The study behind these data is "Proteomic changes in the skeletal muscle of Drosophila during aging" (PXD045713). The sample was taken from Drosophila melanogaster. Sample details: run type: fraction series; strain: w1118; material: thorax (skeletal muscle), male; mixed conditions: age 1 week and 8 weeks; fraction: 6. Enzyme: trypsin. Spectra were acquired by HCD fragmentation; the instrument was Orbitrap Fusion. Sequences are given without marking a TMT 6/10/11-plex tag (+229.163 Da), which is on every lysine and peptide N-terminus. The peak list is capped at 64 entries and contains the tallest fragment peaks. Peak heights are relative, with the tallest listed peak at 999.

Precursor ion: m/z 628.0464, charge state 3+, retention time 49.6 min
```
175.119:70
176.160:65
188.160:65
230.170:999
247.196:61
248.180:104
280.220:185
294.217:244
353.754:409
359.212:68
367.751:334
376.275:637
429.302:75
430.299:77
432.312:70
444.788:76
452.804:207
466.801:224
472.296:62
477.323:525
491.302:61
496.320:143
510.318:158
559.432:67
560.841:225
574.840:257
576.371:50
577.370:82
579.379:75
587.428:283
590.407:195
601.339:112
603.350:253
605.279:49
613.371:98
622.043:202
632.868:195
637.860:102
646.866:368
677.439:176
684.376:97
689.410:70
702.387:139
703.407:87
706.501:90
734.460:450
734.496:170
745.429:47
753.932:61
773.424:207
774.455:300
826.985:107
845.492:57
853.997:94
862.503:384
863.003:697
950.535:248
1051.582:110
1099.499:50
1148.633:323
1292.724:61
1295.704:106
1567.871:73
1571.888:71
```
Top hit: KFPTSEGSLTK (prob. 99%)
PTMs: only the fixed ones; Monoisotopic mass: 1881.1180 Da; Error: -0.3 ppm; Intensity explained: 57%; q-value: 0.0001; Protein match: Z band alternatively spliced PDZ-motif protein 67, isoform G (Zasp67, Q9VT49); Residues: 96-106; Residues the ladder does not order: none
Peak identities: y1 (376.28), y2 (477.32), y3 (590.41), y4 (677.44), y5 (734.46), y7 (950.54), y8 (1051.58), y9 (1148.63), y10 (1295.70), b1 (587.43), b1++ (294.22), b2 (734.50), b2++ (367.75), b4++ (466.80), b5++ (510.32), b6++ (574.84), b7++ (603.35), b8 (1292.72), b8++ (646.87), b9++ (703.41), b10++ (753.93), y6-H2O (845.49), b8-H2O++ (637.86), a1 (559.43), a2 (706.50), precursor-H2O+++ (622.04), tag ion (230.17)